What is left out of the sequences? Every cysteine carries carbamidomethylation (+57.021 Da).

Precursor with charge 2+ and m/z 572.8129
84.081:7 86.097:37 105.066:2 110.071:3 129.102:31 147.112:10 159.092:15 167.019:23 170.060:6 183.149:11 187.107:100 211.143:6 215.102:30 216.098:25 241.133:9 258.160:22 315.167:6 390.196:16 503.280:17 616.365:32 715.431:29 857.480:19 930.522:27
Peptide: DVSQVLLNEK
P(correct): 99%
Next best: none in contention
Modified residues: none
Elemental formula: C49H85N13O18
Calculated monoisotopic mass: 1143.6136 Da
Precursor error: -2.0 ppm
Share of listed intensity explained: 76%
Cleavages seen: 6 of 9
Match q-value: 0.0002
Measured neutral mass: 1143.611 Da
Labelled peaks: 147.11: y1 +K | 390.20: y3 +NE | 503.28: y4 +L | 616.37: y5 +L | 715.43: y6 +V | 930.52: y8 +SQ | 215.10: b2 +DV | 129.10: y1-H2O | 187.11: a2 | 216.10: internal SQ | 315.17: internal VSQ | 84.08: immonium K-NH3 | 86.10: immonium L/I

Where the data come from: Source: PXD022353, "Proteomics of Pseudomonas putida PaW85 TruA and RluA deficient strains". Species: Pseudomonas putida KT2440. The sample: strain: PaW85 (KT2440 isogenic); material: whole cells; genotype: wild type; medium: M9 glucose + casamino acids; time: mid-log phase. Protease for the digest: trypsin. The instrument used was LTQ Orbitrap XL.